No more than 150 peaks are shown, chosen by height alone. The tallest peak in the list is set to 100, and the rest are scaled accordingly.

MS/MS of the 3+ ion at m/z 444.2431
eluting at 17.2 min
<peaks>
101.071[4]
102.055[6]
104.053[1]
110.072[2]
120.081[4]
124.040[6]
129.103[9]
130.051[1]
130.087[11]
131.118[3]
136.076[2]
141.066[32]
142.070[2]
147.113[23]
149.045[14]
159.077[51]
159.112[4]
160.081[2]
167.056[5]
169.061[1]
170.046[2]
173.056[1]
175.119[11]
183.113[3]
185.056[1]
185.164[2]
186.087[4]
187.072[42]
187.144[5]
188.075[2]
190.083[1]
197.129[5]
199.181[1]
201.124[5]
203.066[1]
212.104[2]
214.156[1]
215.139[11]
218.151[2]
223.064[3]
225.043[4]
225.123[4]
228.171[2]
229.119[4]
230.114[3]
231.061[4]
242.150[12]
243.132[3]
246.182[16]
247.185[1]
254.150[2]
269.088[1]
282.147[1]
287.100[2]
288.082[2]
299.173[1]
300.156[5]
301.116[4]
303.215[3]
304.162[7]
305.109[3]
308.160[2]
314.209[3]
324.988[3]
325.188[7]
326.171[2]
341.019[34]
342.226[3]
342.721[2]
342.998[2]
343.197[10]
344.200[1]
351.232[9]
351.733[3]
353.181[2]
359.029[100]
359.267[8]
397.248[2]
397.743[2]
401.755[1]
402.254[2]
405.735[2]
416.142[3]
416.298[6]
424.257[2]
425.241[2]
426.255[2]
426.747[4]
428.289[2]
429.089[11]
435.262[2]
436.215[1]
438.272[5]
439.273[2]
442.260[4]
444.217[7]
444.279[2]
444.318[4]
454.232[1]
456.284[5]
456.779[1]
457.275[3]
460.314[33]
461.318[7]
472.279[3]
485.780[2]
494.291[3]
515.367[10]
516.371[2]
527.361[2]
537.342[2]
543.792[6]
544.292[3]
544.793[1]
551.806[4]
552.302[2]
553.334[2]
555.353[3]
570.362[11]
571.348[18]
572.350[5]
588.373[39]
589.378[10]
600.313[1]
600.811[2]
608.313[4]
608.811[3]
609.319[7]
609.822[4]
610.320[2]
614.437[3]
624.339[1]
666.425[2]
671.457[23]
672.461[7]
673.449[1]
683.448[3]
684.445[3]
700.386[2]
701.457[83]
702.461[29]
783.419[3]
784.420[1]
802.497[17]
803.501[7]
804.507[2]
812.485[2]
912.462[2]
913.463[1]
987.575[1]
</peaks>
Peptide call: IDDGQMGVVLKR - 90%
Modified residues: none; Formula: C56H99N17O18S; Theoretical neutral mass: 1329.7075 Da; Precursor mass error: +0.0 ppm; Intensity explained: 13%; Cleavages seen: 10 of 11; From protein: tRNA sulfurtransferase (thiI, Q9KTK8); Protein positions: 255-266; Species: Vibrio cholerae; Precursor neutral mass: 1329.707 Da; Order taken from the database: G4-Q5
Peak identities: 101.071 = imm. Q; 104.053 = imm. M; 175.119 = y1; 201.124 = a2; 229.119 = b2; 303.215 = y2; 401.755 = y7++; 416.298 = y3; 485.780 = y9-NH3++; 494.291 = y9++; 515.367 = y4; 516.371 = y4 M+1; 551.806 = y10++; 600.313 = y11-H2O++; 600.811 = y11-NH3++; 609.319 = y11++; 609.822 = y11++ M+1; 610.320 = y11++ M+2; 614.437 = y5; 671.457 = y6; 672.461 = y6 M+1; 802.497 = y7; 803.501 = y7 M+1; 804.507 = y7 M+2; 987.575 = y9
Likely interfering peptide: GELQTLVK (2+), giving 147.113 = y1; 187.072 = b2; 246.182 = y2; 300.156 = b3; 359.267 = y3; 460.314 = y4; 588.373 = y5; 701.457 = y6

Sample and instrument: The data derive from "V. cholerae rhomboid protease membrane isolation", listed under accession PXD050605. Taxon: Vibrio cholerae O1 biovar El Tor str. N16961. The peptides result from digestion with trypsin. The experiment used Orbitrap Fusion Lumos as its mass spectrometer.